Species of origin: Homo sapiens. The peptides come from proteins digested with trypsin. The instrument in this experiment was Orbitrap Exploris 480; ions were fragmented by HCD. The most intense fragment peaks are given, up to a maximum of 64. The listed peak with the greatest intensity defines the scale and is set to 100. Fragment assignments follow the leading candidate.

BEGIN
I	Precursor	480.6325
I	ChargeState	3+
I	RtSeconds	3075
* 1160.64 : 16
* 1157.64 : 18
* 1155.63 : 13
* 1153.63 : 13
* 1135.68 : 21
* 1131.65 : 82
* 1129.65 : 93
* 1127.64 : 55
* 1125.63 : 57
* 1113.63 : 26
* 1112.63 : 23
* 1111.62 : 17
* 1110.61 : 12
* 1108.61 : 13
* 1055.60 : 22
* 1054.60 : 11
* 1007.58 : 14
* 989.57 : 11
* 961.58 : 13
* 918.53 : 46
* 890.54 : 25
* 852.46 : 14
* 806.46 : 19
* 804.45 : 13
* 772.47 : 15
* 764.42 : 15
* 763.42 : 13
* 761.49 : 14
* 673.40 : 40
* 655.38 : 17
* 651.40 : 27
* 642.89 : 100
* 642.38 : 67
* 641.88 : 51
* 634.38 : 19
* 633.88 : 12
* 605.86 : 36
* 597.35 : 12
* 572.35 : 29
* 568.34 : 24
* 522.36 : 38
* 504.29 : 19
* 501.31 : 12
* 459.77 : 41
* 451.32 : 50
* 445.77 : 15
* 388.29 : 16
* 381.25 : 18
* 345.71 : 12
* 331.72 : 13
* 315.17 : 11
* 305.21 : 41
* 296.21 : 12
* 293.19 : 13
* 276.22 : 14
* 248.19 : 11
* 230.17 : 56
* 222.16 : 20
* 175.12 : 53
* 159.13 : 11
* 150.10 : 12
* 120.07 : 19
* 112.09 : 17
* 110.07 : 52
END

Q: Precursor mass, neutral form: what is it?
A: Neutral mass = 3 × (m/z − 1.00728) = 1438.876 Da.

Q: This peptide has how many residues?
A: The peptide is 8 residues long.

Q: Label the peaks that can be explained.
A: 451.32 y1+, 522.36 y2+, 651.40 y3+, 345.71 b4++, 918.53 b6+, 459.77 b6++, 989.57 b7+, 634.38 y3-NH3+, 501.31 b2-NH3+, 572.35 b3-NH3+, 673.40 b4-NH3+, 772.47 b5-NH3+, 890.54 a6+, 961.58 a7+, 112.09 imm(R-NH3), 305.21 whole tag

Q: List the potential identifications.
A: {"[TMTpro]-RGATVEAK[TMTpro]": "secure"}

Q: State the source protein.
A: Mediator of DNA damage checkpoint protein 1 (MDC1, Q14676), residues 239 to 246.

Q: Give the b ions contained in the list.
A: b4, b6 and b7.